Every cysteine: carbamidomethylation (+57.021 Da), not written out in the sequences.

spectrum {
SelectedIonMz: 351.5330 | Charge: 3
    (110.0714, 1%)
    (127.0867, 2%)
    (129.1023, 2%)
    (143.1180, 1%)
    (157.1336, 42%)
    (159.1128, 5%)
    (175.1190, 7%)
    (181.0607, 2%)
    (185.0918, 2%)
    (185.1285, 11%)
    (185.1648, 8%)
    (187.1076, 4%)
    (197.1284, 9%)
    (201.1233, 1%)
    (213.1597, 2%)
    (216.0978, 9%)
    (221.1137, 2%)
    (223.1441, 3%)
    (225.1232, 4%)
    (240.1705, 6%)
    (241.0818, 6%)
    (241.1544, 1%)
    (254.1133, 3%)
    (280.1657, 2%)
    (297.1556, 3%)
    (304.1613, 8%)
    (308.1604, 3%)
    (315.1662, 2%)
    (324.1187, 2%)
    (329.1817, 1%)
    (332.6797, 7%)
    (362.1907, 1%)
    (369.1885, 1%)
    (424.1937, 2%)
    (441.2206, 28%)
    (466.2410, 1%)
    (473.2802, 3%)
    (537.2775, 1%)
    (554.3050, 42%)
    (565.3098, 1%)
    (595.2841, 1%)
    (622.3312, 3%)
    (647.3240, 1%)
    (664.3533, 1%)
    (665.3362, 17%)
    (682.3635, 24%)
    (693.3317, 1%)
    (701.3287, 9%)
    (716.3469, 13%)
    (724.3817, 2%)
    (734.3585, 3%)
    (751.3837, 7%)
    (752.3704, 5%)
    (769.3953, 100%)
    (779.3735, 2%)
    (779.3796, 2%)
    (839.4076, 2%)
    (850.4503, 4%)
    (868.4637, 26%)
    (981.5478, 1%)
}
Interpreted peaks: 769.3953 (y6), 157.1336 (a2), 554.3050 (y4), 441.2206 (y3), 868.4637 (y7), 682.3635 (y5), 665.3362 (y5-NH3), 185.1285 (b2), 216.0978 (internal SQ), 185.1648 (internal LV-CO), 304.1613 (y2), 332.6797 (y5-H2O++), 751.3837 (y6-H2O), 175.1190 (y1), 752.3704 (y6-NH3), 159.1128 (internal VS-CO), 850.4503 (y7-H2O), 187.1076 (internal VS), 297.1556 (internal VSQ-H2O), 221.1137 (y3++), 315.1662 (internal VSQ), 213.1597 (internal LV), 424.1937 (y3-NH3), 664.3533 (y5-H2O), 110.0714 (Imm-H), 329.1817 (internal SQL), 466.2410 (internal SQLH), 981.5478 (y8), 537.2775 (y4-NH3)
Candidate: ALVSQLHER
Probability: 99%
Not ruled out: none found
PTMs: none
Chemical formula: C45H77N15O14
Calculated mass: 1051.5774 Da
Precursor error: -0.3 ppm
Intensity explained: 80%
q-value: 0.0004
Protein: Methylcrotonoyl-CoA carboxylase beta chain, mitochondrial (Mccc2, Q3ULD5)
Taxon: Mus musculus
Residues whose order the peaks leave open: none

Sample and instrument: Sample species: Mus musculus. The study identifies proteins interacting with the coinhibitory receptor PD-1 in primary mouse CD4+ effector T cells by affinity purification of endogenously Twin-Strep-tagged PD-1 followed by mass spectrometry. Cells from PD-1-OST knock-in mice and from wild-type control mice were left unstimulated or treated with pervanadate for 2, 5 or 15 min, in three independent biological replicates. Recorded for this sample: material: CD4+ effector T cells; extract: Strep-Tactin affinity purification of PD-1 complexes. The proteins underwent trypsin digestion. Mass spectrometer used: Orbitrap Fusion Lumos. Processing: isotope clusters collapsed and converted to charge 1; other peaks left as measured.